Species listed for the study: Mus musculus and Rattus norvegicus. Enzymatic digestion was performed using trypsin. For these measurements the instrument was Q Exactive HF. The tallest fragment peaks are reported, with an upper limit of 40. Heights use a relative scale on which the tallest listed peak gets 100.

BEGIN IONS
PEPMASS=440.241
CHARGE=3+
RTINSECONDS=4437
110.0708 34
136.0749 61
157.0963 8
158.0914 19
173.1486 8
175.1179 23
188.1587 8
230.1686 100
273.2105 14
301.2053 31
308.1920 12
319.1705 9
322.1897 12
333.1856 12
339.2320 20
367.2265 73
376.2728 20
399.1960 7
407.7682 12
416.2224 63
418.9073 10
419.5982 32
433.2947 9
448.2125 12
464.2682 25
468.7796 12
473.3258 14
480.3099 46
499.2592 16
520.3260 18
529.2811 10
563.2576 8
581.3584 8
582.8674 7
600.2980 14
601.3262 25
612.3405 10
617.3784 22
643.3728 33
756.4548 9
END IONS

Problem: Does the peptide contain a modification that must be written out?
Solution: Yes, the peptide has a TMT 6/10/11-plex tag on the N-terminus and oxidation on M5.

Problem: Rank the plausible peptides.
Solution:
* (+229.16)-HIYLM(+15.99)PSGR: 99%

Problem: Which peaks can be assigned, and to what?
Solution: immonium H 110.0708; immonium Y 136.0749; y1-NH3 158.0914; y1 175.1179; intact tag 230.1686; y3 319.1705; b3²⁺ 322.1897; a1 339.2320; b1 367.2265; y4-NH3 399.1960; y4 416.2224; prec-CH4SO³⁺ 418.9073; b2 480.3099; y5-CH4SO 499.2592; y5 563.2576; y6-CH4SO 612.3405; b3 643.3728; b4 756.4548

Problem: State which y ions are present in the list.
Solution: y1, y3, y4 and y5.